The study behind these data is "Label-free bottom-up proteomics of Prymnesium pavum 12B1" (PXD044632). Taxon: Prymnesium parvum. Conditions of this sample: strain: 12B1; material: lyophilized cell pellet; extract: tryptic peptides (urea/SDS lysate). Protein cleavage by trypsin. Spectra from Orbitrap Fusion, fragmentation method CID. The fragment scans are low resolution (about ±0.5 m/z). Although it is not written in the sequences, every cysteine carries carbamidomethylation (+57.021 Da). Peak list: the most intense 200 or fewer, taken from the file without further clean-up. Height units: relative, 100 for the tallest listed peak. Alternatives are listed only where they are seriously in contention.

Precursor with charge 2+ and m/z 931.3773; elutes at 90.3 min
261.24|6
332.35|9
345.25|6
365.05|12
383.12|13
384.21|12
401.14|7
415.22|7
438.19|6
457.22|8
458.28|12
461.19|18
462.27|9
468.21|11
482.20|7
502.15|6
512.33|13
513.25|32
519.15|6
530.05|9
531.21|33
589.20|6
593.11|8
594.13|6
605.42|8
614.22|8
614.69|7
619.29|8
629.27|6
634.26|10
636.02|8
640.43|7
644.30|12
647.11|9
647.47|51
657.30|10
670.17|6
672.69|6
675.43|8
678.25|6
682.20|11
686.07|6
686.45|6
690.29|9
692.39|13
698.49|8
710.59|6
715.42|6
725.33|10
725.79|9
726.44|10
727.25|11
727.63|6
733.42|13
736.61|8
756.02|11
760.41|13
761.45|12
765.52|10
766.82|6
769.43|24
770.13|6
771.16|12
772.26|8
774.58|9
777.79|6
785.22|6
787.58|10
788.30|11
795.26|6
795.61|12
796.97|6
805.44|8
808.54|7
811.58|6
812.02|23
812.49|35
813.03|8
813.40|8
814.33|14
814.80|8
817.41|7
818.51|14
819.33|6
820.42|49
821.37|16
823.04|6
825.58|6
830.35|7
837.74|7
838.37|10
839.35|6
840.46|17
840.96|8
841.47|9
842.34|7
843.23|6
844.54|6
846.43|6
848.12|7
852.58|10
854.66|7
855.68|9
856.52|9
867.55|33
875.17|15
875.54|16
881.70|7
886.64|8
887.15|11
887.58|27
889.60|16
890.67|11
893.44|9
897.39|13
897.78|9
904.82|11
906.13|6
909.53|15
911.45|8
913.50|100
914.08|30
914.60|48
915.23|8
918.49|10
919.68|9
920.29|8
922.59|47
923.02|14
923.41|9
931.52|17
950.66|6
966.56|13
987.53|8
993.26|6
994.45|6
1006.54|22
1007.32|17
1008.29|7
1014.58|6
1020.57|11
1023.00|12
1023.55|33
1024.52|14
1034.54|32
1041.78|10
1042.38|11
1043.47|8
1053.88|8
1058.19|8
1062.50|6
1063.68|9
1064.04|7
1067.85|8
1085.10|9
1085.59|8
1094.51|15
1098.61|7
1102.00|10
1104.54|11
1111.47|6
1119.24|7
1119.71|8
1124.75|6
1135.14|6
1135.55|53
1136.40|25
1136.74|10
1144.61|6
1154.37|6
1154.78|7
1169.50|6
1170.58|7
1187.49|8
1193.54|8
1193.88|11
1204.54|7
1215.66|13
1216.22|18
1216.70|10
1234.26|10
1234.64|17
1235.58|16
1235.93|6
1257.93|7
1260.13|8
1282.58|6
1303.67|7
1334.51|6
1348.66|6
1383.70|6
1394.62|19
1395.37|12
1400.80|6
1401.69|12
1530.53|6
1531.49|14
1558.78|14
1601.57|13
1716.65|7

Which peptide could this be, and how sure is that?
- YGSCCVEMDIWEANK [almost certain]

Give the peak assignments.
1135.55 is y9; 647.47 is y5; 922.59 is prec-H2O(2+); 812.49 is y13-H2O(2+); 1136.40 is y9 13C; 1006.54 is y8; 1394.62 is y11; 461.19 is y4; 1234.64 is y10; 875.54 is y7; 1235.58 is y10 13C; 1601.57 is b13; 760.41 is y6; 1401.69 is b11; 468.21 is b4; 727.25 is b6; 838.37 is b7-H2O; 332.35 is y3; 1187.49 is a10; 1530.53 is b12; 261.24 is y2; 839.35 is b7-H2O 13C

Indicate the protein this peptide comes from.
cellulose 1,4-beta-cellobiosidase (non-reducing end) (AB1Y20_002303, A0AB34JAQ8), residues 225 to 239.

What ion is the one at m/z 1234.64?
The ion at m/z 1234.64 is y10, corresponding to the last 10 residues (VEMDIWEANK), charge 1+.

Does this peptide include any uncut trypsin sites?
Count: 0.

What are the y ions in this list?
y2, y3, y4, y5, y6, y7, y8, y9, y10 and y11.